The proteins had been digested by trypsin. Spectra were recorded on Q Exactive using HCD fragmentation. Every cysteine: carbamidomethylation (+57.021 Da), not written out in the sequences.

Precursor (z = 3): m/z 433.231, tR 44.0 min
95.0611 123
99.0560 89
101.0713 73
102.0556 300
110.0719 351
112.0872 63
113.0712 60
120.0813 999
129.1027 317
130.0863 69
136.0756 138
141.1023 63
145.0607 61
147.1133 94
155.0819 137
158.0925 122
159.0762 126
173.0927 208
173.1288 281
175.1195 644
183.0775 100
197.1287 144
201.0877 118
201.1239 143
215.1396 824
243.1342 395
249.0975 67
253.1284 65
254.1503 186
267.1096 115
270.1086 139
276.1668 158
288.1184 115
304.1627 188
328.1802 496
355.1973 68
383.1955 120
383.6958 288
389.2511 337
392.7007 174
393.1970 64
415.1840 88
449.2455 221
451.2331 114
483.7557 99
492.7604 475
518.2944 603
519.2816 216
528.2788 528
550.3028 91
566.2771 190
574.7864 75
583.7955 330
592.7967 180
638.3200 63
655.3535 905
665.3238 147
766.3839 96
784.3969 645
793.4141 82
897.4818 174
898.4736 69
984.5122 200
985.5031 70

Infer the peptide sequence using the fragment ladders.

Converting the precursor at m/z 433.231 (3+) to neutral mass gives 1296.671 Da.

The y series is read from the C-terminus and starts from water plus a proton (19.018):
y1 175.1195: +156.1017 = R
y2 276.1668: +101.0473 = T
y3 389.2511: +113.0843 = L/I
y4 518.2944: +129.0433 = E
y5 655.3535: +137.0591 = H
y6 784.3969: +129.0434 = possibly E
y7 897.4818: +113.0849 = L/I
y8 984.5122: +87.0304 = S
Final y -> MH+: 313.17 = unidentified residues

Putting the steps together: <313.17>SL<129.0434>HELTR. This is not a full sequence. Leu and Ile weigh the same, so both are written L.

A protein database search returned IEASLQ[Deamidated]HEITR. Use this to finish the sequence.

- IEA: calculated 313.164, observed 313.17
- Q[Deamidated]: calculated 129.043, observed 129.0434
Total: 1296.667 Da calculated, 1296.671 Da from the precursor.

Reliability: 0.99
Annotated peaks: 102.06 -> immonium E | 110.07 -> immonium H | 112.09 -> immonium R-NH3 | 158.09 -> y1-NH3 | 159.08 -> int. AS | 173.09 -> int. EA-CO | 173.13 -> int. SL-CO | 175.12 -> y1 | 183.08 -> int. EA-H2O | 201.09 -> int. EA | 201.12 -> int. SL | 215.14 -> a2 | 243.13 -> b2 | 267.11 -> int. Q[Deamidated]H | 270.11 -> int. EAS-H2O | 276.17 -> y2 | 288.12 -> int. EAS | 328.18 -> y5²⁺ | 383.20 -> b4-H2O | 383.70 -> y6-H2O²⁺ | 389.25 -> y3 | 392.70 -> y6²⁺ | 449.25 -> y7²⁺ | 483.76 -> y8-H2O²⁺ | 492.76 -> y8²⁺ | 518.29 -> y4 | 528.28 -> y9²⁺ | 583.80 -> y10-H2O²⁺ | 592.80 -> y10²⁺ | 655.35 -> y5 | 766.38 -> y6-H2O | 784.40 -> y6 | 897.48 -> y7 | 984.51 -> y8